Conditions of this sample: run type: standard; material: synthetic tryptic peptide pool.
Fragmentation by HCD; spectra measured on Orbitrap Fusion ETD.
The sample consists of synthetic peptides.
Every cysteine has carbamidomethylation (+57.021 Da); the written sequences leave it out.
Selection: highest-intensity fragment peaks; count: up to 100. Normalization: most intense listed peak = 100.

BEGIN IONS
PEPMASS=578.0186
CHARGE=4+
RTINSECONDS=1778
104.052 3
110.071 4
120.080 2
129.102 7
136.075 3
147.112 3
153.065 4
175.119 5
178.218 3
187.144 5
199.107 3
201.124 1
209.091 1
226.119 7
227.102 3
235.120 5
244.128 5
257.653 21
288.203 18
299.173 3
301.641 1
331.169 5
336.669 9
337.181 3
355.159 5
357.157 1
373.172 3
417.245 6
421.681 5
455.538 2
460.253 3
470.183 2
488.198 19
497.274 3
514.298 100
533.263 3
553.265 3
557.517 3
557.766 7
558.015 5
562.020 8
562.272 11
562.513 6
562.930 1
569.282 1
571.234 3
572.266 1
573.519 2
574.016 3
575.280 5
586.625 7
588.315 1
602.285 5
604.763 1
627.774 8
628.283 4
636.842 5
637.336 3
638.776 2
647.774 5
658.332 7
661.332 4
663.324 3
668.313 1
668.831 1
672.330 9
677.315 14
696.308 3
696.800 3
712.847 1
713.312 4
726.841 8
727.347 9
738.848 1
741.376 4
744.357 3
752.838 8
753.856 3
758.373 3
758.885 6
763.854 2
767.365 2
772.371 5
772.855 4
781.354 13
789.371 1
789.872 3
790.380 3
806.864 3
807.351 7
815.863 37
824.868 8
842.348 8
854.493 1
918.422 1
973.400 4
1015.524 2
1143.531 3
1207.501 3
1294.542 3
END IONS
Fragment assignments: 514.298 y4, 815.863 b15-H2O²⁺, 257.653 y4²⁺, 488.198 b4, 288.203 y2, 781.354 b14²⁺, 562.272 parent-CH4SO⁴⁺ isotope, 824.868 b15²⁺, 842.348 b7, 562.020 parent-CH4SO⁴⁺, 752.838 b13²⁺, 226.119 b2-H2O, 562.513 parent-CH4SO⁴⁺ 2nd isotope, 417.245 y3, 355.159 b3-H2O, 636.842 y12-CH4SO²⁺, 244.128 b2, 235.120 int. PH, 331.169 y5²⁺, 421.681 b7²⁺, 647.774 b11²⁺, 175.119 y1, 661.332 y5, 973.400 b8, 110.071 imm(H), 713.312 b6, 696.308 b12²⁺, 373.172 b3, 696.800 b12²⁺ isotope, 227.102 b2-NH3, 1207.501 b10, 790.380 y14-H2O²⁺ isotope, 1294.542 b11, 637.336 y12-CH4SO²⁺ isotope, 299.173 y5-CH4SO²⁺, 497.274 y4-NH3, 789.872 y14-H2O²⁺, 104.052 imm(M), 470.183 b4-H2O, 638.776 b11-H2O²⁺, 573.519 parent-H2O⁴⁺, 1015.524 y9, 668.831 y12²⁺, 357.157 b6²⁺
Sequence: DKEDPQEMPHSPLGSM(ox)PEIR
Conf.: firm
Alternative assignments: none close
Calculated monoisotopic mass: 2308.0464 Da
Precursor error: -0.5 ppm
Share of listed intensity explained: 63%
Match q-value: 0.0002
Measured neutral mass: 2308.045 Da
Stretches of unproven order: D1-K2, P5-Q6, P9-H10